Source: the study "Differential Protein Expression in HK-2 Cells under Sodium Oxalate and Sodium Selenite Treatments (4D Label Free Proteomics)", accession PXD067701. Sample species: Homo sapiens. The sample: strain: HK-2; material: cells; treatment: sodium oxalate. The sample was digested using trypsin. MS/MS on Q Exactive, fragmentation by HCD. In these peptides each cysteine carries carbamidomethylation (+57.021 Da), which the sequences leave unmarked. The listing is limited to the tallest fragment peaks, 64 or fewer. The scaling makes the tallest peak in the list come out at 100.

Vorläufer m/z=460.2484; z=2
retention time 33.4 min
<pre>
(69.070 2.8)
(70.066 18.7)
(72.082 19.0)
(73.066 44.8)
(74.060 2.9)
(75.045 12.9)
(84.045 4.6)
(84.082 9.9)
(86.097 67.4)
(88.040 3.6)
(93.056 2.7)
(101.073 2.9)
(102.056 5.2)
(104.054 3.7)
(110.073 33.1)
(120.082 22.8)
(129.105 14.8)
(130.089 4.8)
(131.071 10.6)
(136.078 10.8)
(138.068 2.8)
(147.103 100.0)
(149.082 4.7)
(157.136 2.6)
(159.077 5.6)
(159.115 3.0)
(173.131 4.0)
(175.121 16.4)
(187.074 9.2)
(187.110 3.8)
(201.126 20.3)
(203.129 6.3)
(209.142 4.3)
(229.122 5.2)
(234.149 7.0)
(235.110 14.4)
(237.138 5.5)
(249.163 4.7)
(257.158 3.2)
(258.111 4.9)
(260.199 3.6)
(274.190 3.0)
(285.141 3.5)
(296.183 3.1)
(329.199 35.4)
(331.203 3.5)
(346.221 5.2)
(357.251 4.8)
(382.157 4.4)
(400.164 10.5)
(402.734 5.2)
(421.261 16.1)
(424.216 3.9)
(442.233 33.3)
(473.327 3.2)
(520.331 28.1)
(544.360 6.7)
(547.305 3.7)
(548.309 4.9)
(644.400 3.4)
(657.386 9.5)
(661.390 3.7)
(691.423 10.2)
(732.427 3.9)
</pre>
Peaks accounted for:
- y5++, 329.20
- H immonium, 110.07
- y4, 520.33
- F immonium, 120.08
- V immonium, 72.08
- y1, 175.12
- y3, 421.26
- a2, 235.11
- b3, 400.16
- y5, 657.39
- y6++, 402.73
- b3-H2O, 382.16
- a1, 88.04
- y2, 274.19
Sequence: DFHVFVR [99%]
Molecular formula: C44H62N12O10
Precursor mass error: +12.0 ppm
Explained intensity: 30%
Bond coverage: 6 of 6
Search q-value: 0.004
Protein's organism: Homo sapiens
Order not fixed by the main ion series: none